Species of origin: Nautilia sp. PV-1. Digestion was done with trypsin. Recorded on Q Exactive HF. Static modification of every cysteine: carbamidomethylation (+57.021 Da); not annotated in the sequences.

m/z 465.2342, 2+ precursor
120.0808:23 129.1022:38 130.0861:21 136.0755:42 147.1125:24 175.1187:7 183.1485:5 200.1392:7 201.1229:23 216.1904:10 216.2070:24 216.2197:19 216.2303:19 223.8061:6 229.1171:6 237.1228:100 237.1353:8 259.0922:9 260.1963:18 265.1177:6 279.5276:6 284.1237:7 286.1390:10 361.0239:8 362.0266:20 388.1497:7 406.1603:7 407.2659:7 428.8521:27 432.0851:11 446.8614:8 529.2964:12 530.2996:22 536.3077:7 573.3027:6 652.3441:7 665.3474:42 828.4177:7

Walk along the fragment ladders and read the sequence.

The uncharged mass of the precursor at m/z 465.2342 (2+) is 928.454 Da.

y series, C-terminal residue first, counted from water plus a proton (19.018):
y1 147.1125: +128.0947 = K
y2 260.1963: +113.0838 = L/I
y3 407.2659: +147.0696 = F
y4 536.3077: +129.0418 = E
y5 665.3474: +129.0397 = E
y6 828.4177: +163.0703 = Y
Last y ion to whole peptide (MH+): 101.04 = T

Match = TYEEFLK, mass (calc.) = 928.454 Da. Caveat: nothing in these steps tells L from I.

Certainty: 0.99
Assigned peaks: 237.12 -> a2 | 136.08 -> imm(Y) | 665.35 -> y5 | 129.10 -> y1-H2O | 147.11 -> y1 | 120.08 -> imm(F) | 130.09 -> y1-NH3 | 260.20 -> y2 | 259.09 -> EE internal | 407.27 -> y3 | 536.31 -> y4 | 828.42 -> y6 | 388.15 -> EEF-H2O internal | 406.16 -> EEF internal | 265.12 -> b2